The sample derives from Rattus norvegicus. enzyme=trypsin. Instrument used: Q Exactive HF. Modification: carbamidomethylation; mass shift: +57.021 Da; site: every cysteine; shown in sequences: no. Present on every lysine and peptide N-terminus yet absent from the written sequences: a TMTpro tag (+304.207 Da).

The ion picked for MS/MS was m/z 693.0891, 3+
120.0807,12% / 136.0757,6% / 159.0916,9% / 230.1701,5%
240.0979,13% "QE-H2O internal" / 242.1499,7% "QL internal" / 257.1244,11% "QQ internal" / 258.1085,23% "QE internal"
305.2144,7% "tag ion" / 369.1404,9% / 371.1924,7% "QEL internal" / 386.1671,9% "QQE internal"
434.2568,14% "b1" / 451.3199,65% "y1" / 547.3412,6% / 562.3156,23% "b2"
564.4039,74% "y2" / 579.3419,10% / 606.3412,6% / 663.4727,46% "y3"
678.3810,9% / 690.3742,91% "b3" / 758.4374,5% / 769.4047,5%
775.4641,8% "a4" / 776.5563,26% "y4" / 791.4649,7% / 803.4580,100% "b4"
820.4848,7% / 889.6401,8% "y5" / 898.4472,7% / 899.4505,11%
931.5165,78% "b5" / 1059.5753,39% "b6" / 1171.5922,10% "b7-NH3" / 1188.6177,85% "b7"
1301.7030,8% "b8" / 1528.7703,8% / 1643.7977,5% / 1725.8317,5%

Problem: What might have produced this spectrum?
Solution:
#1 EQQLQQELLVLK (very high, 99%)

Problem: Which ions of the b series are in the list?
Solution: b1, b2, b3, b4, b5, b6, b7 and b8.